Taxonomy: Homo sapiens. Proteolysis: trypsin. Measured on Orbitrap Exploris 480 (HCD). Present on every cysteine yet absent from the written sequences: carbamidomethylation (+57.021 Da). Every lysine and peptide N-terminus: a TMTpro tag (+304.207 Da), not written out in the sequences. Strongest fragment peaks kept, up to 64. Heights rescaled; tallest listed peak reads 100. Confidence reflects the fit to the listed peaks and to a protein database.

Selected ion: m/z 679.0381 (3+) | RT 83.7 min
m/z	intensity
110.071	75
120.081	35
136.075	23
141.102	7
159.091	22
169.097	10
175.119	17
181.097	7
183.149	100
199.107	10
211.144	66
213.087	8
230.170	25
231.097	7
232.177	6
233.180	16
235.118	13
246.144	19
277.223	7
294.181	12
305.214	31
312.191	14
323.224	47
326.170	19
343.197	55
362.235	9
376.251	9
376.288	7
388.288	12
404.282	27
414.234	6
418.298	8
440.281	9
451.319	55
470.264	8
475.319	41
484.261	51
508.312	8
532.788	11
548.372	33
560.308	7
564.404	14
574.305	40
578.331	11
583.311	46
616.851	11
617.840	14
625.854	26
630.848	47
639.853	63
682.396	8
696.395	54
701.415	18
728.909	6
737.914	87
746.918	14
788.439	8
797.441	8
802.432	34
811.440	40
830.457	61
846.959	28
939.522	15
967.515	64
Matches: {"VAPEEHPTLLTEAPLN": "99%"}
Molecular formula: C85[13C]7H148N20[15N]2O29
Calculated mass: 2034.0958 Da
Neutral mass: 2034.092 Da
Residues whose order the peaks leave open: P3-E4, L15-N16
Assignments: 110.071 immonium H, 141.102 int AP-CO, 169.097 int AP, 181.097 int PT-H2O, 183.149 int PL-CO, 199.107 int PT, 211.144 int PL, 213.087 int TE-H2O, 231.097 int TE, 235.118 int HP, 246.144 y2, 294.181 int PTL-H2O, 305.214 cleaved tag, 312.191 int PTL, 326.170 y3-NH3, 343.197 y3, 376.288 a1, 404.282 b1, 414.234 y4, 475.319 b2, 484.261 b6^2, 532.788 b7^2, 574.305 b8-H2O^2, 583.311 b8^2, 630.848 b9-H2O^2, 639.853 b9^2, 696.395 b10^2, 701.415 b4, 737.914 b11-H2O^2, 746.918 b11^2, 802.432 b12-H2O^2, 811.440 b12^2, 830.457 b5, 846.959 b13^2, 939.522 a6, 967.515 b6